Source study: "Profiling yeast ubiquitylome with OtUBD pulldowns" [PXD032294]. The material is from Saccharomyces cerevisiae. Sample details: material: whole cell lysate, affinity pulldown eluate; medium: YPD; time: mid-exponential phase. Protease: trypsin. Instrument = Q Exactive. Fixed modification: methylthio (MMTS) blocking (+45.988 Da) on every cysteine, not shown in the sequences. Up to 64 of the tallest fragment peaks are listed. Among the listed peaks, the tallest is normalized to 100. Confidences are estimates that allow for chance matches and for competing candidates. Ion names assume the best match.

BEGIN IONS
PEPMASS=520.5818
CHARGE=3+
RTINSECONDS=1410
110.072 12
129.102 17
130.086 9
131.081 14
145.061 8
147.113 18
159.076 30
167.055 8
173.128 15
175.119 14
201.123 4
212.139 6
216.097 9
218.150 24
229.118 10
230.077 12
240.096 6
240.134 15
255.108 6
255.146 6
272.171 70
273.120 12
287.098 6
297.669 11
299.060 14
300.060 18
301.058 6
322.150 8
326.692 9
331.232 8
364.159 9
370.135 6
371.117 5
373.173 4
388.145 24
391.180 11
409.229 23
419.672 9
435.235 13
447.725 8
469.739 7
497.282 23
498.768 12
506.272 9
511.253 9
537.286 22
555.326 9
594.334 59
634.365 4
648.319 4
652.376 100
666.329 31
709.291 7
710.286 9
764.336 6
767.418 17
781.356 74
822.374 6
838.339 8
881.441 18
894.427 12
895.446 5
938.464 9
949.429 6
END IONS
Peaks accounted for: 175.119 y1 +R, 272.171 y2 +P, 497.282 y4 +PQ, 594.334 y5 +P, 297.669 y5(2+), 216.097 b2 +SQ, 710.286 b6, 838.339 b7 +Q, 419.672 b7(2+), 255.146 y2-NH3, 110.072 imm(H)
Best match: SQQHNDQQPPQPR (0.99)
Precursor error: -0.1 ppm
Explained intensity: 23%
Bond coverage: 7 of 12
Source protein: tRNA (guanine(37)-N(1))-methyltransferase (TRM5, P38793)
Species: Saccharomyces cerevisiae
Neutral mass: 1558.724 Da